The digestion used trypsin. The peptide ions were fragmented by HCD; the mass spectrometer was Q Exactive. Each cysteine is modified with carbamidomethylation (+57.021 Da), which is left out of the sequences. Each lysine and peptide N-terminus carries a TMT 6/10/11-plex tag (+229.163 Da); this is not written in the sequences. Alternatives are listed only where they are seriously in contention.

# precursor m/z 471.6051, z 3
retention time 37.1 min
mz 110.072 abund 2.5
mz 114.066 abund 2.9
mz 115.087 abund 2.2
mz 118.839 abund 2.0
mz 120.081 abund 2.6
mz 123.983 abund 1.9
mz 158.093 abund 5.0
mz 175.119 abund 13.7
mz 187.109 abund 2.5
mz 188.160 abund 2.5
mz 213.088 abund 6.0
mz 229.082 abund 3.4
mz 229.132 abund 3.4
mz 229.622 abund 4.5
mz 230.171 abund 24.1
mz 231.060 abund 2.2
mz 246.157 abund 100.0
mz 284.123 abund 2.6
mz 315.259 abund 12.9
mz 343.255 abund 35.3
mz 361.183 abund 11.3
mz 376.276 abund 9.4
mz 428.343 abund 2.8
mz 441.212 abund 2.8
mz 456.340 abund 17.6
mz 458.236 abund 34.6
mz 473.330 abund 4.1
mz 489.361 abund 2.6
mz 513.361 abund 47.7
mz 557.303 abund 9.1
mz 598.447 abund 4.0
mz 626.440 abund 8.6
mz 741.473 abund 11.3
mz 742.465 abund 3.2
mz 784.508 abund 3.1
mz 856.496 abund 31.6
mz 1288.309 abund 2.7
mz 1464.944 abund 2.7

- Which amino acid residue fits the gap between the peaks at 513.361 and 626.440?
  The two peaks differ by 113.079; this matches leucine or isoleucine (L/I), residue mass 113.084.

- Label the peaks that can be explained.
  175.119  y1
246.157  y2
361.183  y3
458.236  y4
229.622  y4^2
557.303  y5
343.255  b1
456.340  b2
513.361  b3
626.440  b4
741.473  b5
856.496  b6
158.093  y1-NH3
229.132  y2-NH3
441.212  y4-NH3
315.259  a1
428.343  a2
598.447  a4
213.088  PD internal
231.060  DD internal
284.123  PDA internal
230.171  tag ion

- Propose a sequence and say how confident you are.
  LIGIDDVPDAR, probability 0.99

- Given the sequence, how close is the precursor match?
  We calculate m/z 471.6031, so the error is +4.3 ppm.

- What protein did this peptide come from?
  Disabled homolog 2 (DAB2, P98082), residues 54 to 64.

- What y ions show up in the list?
  y1, y2, y3, y4 and y5.

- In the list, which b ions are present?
  b1, b2, b3, b4, b5 and b6.